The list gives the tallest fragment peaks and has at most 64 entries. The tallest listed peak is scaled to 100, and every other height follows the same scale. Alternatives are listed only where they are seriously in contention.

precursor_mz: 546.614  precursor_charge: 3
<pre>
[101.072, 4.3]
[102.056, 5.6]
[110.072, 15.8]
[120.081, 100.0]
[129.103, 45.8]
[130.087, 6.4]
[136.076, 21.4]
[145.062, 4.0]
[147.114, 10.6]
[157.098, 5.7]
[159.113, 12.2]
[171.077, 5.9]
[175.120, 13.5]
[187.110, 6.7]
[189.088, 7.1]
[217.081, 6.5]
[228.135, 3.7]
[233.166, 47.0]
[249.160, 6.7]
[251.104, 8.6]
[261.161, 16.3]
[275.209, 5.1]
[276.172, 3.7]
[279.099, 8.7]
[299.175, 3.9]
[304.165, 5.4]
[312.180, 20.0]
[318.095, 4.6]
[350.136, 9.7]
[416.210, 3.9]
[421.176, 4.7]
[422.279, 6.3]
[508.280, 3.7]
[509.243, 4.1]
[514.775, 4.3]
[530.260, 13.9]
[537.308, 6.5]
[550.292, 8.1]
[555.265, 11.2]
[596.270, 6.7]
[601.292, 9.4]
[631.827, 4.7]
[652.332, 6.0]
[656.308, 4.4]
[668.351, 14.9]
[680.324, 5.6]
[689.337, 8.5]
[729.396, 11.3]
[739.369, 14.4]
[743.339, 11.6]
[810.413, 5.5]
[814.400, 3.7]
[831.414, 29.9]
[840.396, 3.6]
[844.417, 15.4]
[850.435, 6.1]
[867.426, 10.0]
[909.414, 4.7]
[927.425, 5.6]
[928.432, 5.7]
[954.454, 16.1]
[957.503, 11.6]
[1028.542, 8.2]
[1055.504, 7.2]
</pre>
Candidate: FLDYAAIDKAPEER [99%]
Modifications: none
Matched intensity: 48%
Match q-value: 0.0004
Protein: Elongation factor Tu, mitochondrial (TUF1, P02992)
Species: Saccharomyces cerevisiae
Neutral mass: 1636.820 Da
Termini: one end was not made by the enzyme
Stretches of unproven order: F1-L2, P11-E12
What each peak is: 102.056 immonium E, 120.081 immonium F, 136.076 immonium Y, 175.120 y1, 233.166 a2, 251.104 int DY-CO, 261.161 b2, 279.099 int DY, 304.165 y2, 350.136 int DYA, 421.176 int DYAA, 514.775 y9^2, 530.260 y4, 550.292 y10^2, 601.292 y5, 631.827 y11^2, 680.324 y12-H2O^2, 689.337 y12^2, 729.396 y6, 844.417 y7, 957.503 y8, 1028.542 y9

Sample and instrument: Sampled organism(s): Saccharomyces cerevisiae. Enzymatic digestion was performed using trypsin. Fragmentation = HCD.